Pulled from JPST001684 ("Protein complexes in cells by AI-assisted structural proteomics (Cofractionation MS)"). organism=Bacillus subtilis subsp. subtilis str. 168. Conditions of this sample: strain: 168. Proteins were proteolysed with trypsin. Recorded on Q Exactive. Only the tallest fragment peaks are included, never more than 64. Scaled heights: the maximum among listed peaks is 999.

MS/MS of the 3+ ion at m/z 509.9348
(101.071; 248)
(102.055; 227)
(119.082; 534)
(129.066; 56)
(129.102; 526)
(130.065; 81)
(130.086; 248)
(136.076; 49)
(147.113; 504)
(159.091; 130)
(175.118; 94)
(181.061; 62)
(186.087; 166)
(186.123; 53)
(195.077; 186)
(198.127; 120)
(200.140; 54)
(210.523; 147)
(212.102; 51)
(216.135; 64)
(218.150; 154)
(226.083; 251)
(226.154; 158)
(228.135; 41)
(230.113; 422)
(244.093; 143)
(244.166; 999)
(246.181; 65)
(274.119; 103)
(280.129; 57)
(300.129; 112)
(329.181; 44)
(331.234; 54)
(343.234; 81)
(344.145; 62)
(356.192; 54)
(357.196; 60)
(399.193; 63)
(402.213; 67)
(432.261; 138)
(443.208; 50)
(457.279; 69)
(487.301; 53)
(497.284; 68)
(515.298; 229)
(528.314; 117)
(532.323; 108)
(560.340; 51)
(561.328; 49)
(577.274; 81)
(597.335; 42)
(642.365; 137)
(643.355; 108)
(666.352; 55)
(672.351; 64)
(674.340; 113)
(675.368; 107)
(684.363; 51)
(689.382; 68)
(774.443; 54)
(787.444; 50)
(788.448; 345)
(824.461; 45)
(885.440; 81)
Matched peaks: [(147.113, "y1 +K"), (244.166, "y2 +P"), (343.234, "y3 +V"), (457.279, "y4 +N"), (528.314, "y5 +A"), (642.365, "y6 +N"), (885.440, "y8 +NE"), (216.135, "b2 +KS"), (402.213, "b3 +W"), (515.298, "b4 +L"), (643.355, "b5 +Q"), (129.102, "y1-H2O"), (130.086, "y1-NH3"), (226.154, "y2-H2O"), (198.127, "b2-H2O"), (497.284, "b4-H2O"), (487.301, "a4"), (300.129, "int(NAN)"), (356.192, "int(LQN)"), (101.071, "Imm-Q"), (102.055, "Imm-E"), (159.091, "Imm-W")]
Call: KSWLQNENANVPK [99%]
Monoisotopic mass: 1526.7841 Da | Precursor mass error: -1.0 ppm | Intensity explained: 49% | Bond coverage: 10 of 12 | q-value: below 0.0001 | Organism: Bacillus subtilis | Order taken from the database: K1-S2, N6-E7